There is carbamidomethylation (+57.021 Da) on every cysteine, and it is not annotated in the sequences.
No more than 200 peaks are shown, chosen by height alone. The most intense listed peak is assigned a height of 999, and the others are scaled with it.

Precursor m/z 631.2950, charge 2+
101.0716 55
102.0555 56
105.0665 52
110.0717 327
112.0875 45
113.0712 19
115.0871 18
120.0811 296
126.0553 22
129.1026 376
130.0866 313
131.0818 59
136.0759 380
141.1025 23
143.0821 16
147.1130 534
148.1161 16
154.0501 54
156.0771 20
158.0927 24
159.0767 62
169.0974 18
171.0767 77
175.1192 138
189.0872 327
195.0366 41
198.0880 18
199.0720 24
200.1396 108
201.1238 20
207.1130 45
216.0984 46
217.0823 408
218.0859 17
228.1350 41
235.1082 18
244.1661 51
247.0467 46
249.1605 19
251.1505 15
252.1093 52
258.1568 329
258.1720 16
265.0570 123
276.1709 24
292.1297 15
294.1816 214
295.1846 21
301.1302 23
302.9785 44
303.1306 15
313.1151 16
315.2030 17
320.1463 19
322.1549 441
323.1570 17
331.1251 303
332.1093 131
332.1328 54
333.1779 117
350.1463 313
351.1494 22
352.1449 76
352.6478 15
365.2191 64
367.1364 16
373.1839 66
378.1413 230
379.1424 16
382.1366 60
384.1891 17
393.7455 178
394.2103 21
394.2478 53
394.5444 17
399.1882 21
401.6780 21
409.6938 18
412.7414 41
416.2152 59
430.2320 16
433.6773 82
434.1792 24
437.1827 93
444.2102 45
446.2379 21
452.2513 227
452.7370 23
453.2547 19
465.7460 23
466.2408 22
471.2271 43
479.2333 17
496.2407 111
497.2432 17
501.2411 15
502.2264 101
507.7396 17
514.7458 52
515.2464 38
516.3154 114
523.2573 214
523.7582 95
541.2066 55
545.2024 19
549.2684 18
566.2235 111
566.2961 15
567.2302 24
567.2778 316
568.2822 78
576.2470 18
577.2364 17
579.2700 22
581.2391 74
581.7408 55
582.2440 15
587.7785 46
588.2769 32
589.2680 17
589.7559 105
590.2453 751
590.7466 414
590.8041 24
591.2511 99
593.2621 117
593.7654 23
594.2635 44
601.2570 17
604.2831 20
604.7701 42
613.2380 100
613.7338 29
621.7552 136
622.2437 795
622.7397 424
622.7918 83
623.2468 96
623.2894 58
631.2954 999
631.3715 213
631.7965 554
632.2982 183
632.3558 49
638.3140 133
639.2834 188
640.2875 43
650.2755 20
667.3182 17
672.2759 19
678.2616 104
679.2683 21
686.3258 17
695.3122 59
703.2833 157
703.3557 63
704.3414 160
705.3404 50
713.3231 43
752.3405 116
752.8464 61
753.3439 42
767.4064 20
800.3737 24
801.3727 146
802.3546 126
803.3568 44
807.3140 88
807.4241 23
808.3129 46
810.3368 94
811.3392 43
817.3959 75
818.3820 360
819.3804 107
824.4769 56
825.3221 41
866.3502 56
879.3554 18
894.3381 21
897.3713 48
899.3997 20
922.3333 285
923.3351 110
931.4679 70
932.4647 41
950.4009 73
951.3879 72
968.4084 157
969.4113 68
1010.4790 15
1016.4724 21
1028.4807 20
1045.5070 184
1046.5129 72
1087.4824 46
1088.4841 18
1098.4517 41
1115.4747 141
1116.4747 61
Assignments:
| m/z | ion |
|---|---|
| 102.06 | E immonium |
| 110.07 | H immonium |
| 120.08 | F immonium |
| 129.10 | y1-18 |
| 130.09 | y1-17 |
| 147.11 | y1 |
| 148.12 | y1 M+1 |
| 189.09 | a2 |
| 199.07 | b2-18 |
| 217.08 | b2 |
| 218.09 | b2 M+1 |
| 276.17 | y2-18 |
| 294.18 | y2 |
| 295.18 | y2 M+1 |
| 303.13 | a3 |
| 313.12 | b3-18 |
| 331.13 | b3 |
| 365.22 | y3 |
| 367.14 | int NHN[Deamidated] |
| 409.69 | y7(2+) |
| 416.22 | a4 |
| 444.21 | b4 |
| 452.25 | y4 |
| 453.25 | y4 M+1 |
| 466.24 | y8(2+) |
| 479.23 | int NINH |
| 514.75 | y9-17(2+) |
| 515.25 | y9-17(2+) M+1 |
| 523.26 | y9(2+) |
| 523.76 | y9(2+) M+1 |
| 549.27 | y5-18 |
| 567.28 | y5 |
| 568.28 | y5 M+1 |
| 579.27 | y10-17(2+) |
| 587.78 | y10(2+) |
| 588.28 | y10(2+) M+1 |
| 631.30 | precursor(2+) |
| 631.80 | precursor(2+) M+1 |
| 632.30 | precursor(2+) M+2 |
| 667.32 | a6 |
| 686.33 | y6-18 |
| 695.31 | b6 |
| 704.34 | y6 |
| 705.34 | y6 M+1 |
| 800.37 | y7-18 |
| 810.34 | b7 |
| 811.34 | b7 M+1 |
| 818.38 | y7 |
| 819.38 | y7 M+1 |
| 879.36 | b8-18 |
| 897.37 | b8 |
| 931.47 | y8 |
| 932.46 | y8 M+1 |
| 950.40 | b9-18 |
| 951.39 | b9-17 |
| 968.41 | b9 |
| 969.41 | b9 M+1 |
| 1028.48 | y9-17 |
| 1045.51 | y9 |
| 1046.51 | y9 M+1 |
| 1087.48 | a10 |
| 1088.48 | a10 M+1 |
| 1098.45 | b10-17 |
| 1115.47 | b10 |
| 1116.47 | b10 M+1 |
Assignment: SENINHN[Deamidated]SAFK (0.99)
Mods: deamidation on N7
Molecular formula: C53H80N16O20
Theoretical neutral mass: 1260.5735 Da
Precursor mass error: +1.6 ppm
Bonds covered: 10 of 10
Protein's organism: Homo sapiens
Order not fixed by the main ion series: none

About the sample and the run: The sample material stems from Homo sapiens. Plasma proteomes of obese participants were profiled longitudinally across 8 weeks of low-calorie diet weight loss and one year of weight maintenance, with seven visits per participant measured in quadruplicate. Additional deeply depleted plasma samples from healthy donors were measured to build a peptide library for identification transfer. enzyme=trypsin. Fragmentation: HCD.